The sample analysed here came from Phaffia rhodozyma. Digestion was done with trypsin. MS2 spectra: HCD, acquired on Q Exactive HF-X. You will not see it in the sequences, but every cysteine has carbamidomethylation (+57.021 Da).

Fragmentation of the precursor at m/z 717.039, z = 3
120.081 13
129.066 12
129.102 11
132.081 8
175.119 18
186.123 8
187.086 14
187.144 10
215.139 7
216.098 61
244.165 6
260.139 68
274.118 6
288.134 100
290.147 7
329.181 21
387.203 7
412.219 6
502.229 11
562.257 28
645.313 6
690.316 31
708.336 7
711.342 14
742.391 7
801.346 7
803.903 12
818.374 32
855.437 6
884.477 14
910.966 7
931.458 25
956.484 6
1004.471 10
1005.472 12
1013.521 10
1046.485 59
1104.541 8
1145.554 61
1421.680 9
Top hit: SQLTIGKPSSGHTSGYYLPR, probability 0.90
Elemental formula: C95H149N27O30 | Intensity explained: 21% | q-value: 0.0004 | From protein: Dipeptidyl peptidase 3 (A0A0F7SMM2) | Species: Phaffia rhodozyma | Observed mass: 2148.095 Da
What each peak is:
120.081 13 ?
129.066 12 ?
129.102 11 ?
132.081 8 ?
175.119 18 y1
186.123 8 ?
187.086 14 ?
187.144 10 ?
215.139 7 ?
216.098 61 b2
244.165 6 ?
260.139 68 ?
274.118 6 ?
288.134 100 ?
290.147 7 ?
329.181 21 b3
387.203 7 ?
412.219 6 b4-H2O
502.229 11 ?
562.257 28 ?
645.313 6 ?
690.316 31 ?
708.336 7 ?
711.342 14 y13++
742.391 7 ?
801.346 7 ?
803.903 12 y15++
818.374 32 ?
855.437 6 y7
884.477 14 ?
910.966 7 y17++
931.458 25 ?
956.484 6 y8
1004.471 10 ?
1005.472 12 ?
1013.521 10 ?
1046.485 59 ?
1104.541 8 ?
1145.554 61 ?
1421.680 9 y13
Apparently also in the isolation window: TWVDLQQGSQDR/2 at m/z 716.84, with b2 288.134, y2 290.147, b3 387.203, b4 502.229, y5 562.257, y6 690.316, y7 818.374, y8 931.458, y9 1046.485, y10 1145.554